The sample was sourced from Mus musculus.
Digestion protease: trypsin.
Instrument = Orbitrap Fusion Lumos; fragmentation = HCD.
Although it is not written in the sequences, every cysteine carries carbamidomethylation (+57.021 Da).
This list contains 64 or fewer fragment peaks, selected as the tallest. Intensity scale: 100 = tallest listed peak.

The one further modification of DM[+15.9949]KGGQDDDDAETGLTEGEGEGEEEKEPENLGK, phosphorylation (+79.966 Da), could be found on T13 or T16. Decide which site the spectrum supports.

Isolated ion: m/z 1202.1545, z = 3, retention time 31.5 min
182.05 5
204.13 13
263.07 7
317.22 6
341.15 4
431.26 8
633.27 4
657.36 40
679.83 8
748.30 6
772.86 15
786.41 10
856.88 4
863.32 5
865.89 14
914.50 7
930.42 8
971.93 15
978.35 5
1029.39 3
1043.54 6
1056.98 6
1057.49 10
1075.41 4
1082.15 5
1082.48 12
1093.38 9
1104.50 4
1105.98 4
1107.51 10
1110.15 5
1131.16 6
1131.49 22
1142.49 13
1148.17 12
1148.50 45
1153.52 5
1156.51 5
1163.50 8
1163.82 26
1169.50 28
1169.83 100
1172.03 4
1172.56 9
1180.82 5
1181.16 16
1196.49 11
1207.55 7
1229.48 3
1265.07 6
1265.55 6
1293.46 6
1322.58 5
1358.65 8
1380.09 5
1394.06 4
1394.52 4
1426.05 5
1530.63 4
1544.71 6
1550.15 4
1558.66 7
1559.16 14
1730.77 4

Assigned site T16: DM[+15.9949]KGGQDDDDAETGLT[+79.9663]EGEGEGEEEKEPENLGK. For y20++ at 1105.98 and b13 at 1394.52, T16 gives a match and placement on T13 gives none.

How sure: 99%
Identified fragments:
y2	204.13
y3	317.22
y4	431.26
y6	657.36
y7	786.41
y8	914.50
y9	1043.54
y12	1358.65
y12++	679.83
y14	1544.71
y14++	772.86
y16	1730.77
y16++	865.89
y17++	930.42
y20++	1105.98
b2	263.07
b6	633.27
b7	748.30
b8	863.32
b9	978.35
b10	1093.38
b12	1293.46
b13	1394.52
y18-H3PO4++	971.93
y20-H3PO4++	1056.98
y21-H3PO4++	1107.51
y22-H3PO4++	1172.03
y23-H3PO4++	1207.55
y24-H3PO4++	1265.07
y25-H3PO4++	1322.58
y26-H3PO4++	1380.09
y30-H3PO4++	1558.66
b10-CH4SO	1029.39
parent-H3PO4+++	1169.50
parent-CH4SO+++	1180.82
parent-NH3+++	1196.49
PEN internal	341.15
y20-H3PO4++ isotope	1057.49
parent-H3PO4+++ isotope	1169.83
parent-CH4SO+++ isotope	1181.16
y30-H3PO4++ isotope	1559.16